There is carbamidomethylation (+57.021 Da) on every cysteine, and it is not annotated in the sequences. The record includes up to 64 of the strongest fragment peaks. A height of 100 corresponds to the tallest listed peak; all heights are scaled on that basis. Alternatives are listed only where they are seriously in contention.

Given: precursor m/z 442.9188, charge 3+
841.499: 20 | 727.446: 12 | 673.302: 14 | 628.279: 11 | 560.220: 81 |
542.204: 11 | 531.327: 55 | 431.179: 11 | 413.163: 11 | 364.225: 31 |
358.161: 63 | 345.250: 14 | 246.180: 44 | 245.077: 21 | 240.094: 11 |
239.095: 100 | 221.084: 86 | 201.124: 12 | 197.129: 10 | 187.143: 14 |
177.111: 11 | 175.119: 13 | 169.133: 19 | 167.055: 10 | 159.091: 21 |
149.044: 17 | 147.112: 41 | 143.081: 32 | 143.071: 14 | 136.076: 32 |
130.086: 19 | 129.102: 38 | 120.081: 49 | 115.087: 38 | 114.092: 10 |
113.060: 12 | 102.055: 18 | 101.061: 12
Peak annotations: 147.112 is y1, 246.180 is y2, 345.250 is y3, 531.327 is y4, 727.446 is y6, 364.225 is y6++, 841.499 is y8, 143.081 is b2, 129.102 is y1-H2O, 130.086 is y1-NH3, 115.087 is a2, 102.055 is E immonium, 159.091 is W immonium
Peptide matches:
1. AAETLGGPVWVVK: 0.99
Theoretical neutral mass: 1325.7343 Da | Precursor error: +0.2 ppm | Intensity explained: 37% | Cleavages seen: 7 of 12 | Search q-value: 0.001

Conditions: Proteins were proteolysed with trypsin. Fragmentation was carried out by HCD, with Q Exactive HF as the instrument.